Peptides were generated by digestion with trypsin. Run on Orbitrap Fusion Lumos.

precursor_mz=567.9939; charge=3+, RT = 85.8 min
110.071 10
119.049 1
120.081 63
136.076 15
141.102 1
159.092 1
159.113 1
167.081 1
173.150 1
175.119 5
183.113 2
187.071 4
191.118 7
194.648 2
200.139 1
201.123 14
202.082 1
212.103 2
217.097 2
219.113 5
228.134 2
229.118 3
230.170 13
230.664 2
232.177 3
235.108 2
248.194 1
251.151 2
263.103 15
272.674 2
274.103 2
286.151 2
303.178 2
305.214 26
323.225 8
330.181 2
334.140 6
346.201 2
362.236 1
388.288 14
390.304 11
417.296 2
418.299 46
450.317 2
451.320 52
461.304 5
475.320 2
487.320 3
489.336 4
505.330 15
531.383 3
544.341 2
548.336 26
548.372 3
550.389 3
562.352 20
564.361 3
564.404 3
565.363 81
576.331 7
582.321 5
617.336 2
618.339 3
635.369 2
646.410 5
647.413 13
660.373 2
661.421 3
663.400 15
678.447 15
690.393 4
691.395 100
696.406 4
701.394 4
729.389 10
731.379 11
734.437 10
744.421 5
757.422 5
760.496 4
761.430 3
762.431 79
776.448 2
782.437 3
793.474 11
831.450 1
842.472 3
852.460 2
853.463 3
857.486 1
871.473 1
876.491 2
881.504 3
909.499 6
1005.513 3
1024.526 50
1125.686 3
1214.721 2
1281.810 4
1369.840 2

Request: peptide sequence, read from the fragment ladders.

Precursor: m/z 567.9939; charge: 3+; neutral mass: 1700.960 Da.

Stepping through the y ions from the C-terminus, beginning from water plus a proton (19.018):
y1 451.320: +432.302 = K(+304.21)
y2 565.363: +114.043 = N
y3 678.447: +113.084 = L/I
y4 793.474: +115.027 = D
Step from the final y ion to the whole peptide (MH+): 908.49 = an unresolved gap

Beginning at a proton (1.007), read the b ions from the N-terminus:
b1 418.299: +417.292 = L/I with the terminal +304.21
b2 505.330: +87.031 = S
b3 562.352: +57.022 = G
b4 691.395: +129.043 = E
b5 762.431: +71.036 = A
b6 909.499: +147.068 = F
b7 1024.526: +115.027 = D
Gap between the last b ion and the whole peptide (MH+, less water): 659.43 = an unresolved gap

With a calculated mass of 1700.959 Da, (+304.21)-LSGEAFDINK(+304.21) is the matched peptide. The ladders do not distinguish L from I.

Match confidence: 99%
Fragment annotation: 451.320 [y(1)], 565.363 [y(2)], 678.447 [y(3)], 793.474 [y(4)], 418.299 [b(1)], 505.330 [b(2)], 562.352 [b(3)], 691.395 [b(4)], 762.431 [b(5)], 909.499 [b(6)], 1024.526 [b(7)], 548.336 [y(2)-NH3], 661.421 [y(3)-NH3], 776.448 [y(4)-NH3], 487.320 [b(2)-H2O], 544.341 [b(3)-H2O], 744.421 [b(5)-H2O], 390.304 [a(1)], 663.400 [a(4)], 734.437 [a(5)], 881.504 [a(6)], 187.071 [internal-GE], 191.118 [internal-AF-CO], 200.139 [internal-IN-CO], 201.123 [internal-DI-CO], 219.113 [internal-AF], 228.134 [internal-IN], 229.118 [internal-DI], 235.108 [internal-FD-CO], 263.103 [internal-FD], 274.103 [internal-SGE], 334.140 [internal-AFD], 120.081 [Imm-F], 305.214 [tag ion]